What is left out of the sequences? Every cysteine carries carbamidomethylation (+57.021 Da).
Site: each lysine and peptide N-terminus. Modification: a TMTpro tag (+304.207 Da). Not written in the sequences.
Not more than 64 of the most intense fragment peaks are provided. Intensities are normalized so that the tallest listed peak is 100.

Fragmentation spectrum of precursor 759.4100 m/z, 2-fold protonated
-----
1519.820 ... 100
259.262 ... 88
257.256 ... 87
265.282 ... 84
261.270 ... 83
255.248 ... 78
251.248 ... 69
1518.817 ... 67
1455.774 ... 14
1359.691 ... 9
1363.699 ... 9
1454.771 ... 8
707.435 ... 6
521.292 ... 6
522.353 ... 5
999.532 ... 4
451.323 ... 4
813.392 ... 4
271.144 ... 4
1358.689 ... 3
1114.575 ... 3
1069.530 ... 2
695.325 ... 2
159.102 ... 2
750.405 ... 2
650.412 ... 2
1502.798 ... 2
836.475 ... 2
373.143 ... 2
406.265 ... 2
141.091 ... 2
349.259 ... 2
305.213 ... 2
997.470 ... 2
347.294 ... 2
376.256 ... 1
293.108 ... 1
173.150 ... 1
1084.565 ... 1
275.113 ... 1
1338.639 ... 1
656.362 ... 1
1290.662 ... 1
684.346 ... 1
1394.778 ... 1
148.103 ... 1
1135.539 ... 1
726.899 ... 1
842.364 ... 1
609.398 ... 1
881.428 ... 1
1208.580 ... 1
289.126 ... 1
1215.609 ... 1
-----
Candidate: EMESGASAK, toss-up
Precursor neutral mass: 1516.805 Da
Fragment assignments: 305.213 = cleaved tag, 406.265 = a1, 451.323 = y1, 522.353 = y2, 609.398 = y3, 750.405 = prec-18(2+), 1084.565 = y8

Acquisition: The sample comes from Cricetulus griseus. The sample: run type: fraction series; strain: CHO-K1 GS; material: cells; extract: tryptic peptides, high pH reversed-phase fraction; fraction: fraction 2. The proteins had been digested by trypsin. The measurements were made on timsTOF Pro.